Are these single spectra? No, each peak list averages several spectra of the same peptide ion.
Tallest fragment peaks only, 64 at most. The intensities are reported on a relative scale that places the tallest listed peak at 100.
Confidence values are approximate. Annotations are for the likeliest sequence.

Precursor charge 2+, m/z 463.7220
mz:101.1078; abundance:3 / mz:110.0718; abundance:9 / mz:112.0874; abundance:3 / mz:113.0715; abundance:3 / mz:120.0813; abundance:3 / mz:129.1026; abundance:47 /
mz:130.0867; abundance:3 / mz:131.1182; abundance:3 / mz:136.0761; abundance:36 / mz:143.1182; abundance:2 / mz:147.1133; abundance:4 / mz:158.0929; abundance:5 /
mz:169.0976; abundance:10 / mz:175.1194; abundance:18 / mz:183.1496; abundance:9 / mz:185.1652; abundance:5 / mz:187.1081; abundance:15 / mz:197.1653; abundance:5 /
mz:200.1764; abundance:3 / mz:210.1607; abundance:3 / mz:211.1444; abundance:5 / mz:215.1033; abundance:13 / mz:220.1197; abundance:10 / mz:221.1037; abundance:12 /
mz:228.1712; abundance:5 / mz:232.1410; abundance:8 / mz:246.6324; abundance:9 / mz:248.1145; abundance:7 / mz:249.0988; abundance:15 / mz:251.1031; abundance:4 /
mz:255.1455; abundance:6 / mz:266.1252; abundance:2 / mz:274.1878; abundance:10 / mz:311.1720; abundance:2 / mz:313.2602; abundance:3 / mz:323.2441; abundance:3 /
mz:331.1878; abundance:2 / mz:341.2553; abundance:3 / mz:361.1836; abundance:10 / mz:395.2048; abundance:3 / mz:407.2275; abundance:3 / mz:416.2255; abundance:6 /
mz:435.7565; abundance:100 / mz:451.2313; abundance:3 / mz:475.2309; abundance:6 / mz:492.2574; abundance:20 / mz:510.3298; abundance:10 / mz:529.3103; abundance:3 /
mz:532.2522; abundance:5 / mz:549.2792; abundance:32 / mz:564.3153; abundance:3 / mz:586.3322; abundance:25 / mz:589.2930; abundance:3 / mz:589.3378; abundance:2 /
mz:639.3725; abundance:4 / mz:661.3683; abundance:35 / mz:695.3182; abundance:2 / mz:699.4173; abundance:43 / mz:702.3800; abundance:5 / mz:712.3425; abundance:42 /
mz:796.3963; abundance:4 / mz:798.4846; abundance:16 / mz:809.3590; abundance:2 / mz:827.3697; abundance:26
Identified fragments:
* 175.1194 = y1 +R
* 395.2048 = y3 +GY
* 492.2574 = y4 +P
* 246.6324 = y4^2+
* 549.2792 = y5 +G
* 712.3425 = y6 +Y
* 827.3697 = y7 +D
* 215.1033 = b2 +VD
* 158.0929 = y1-NH3
* 475.2309 = y4-NH3
* 695.3182 = y6-NH3
* 809.3590 = y7-H2O
* 187.1081 = a2
* 112.0874 = immonium R-NH3
* 136.0761 = immonium Y
Peptide call: VDYGPGYR 99%
PTMs: none
Intensity explained: 32%
Backbone bonds with an ion: 6 of 7
Residues whose order the peaks leave open: G6-Y7

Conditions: The sample analysed here came from Escherichia coli. Fragmentation method: HCD.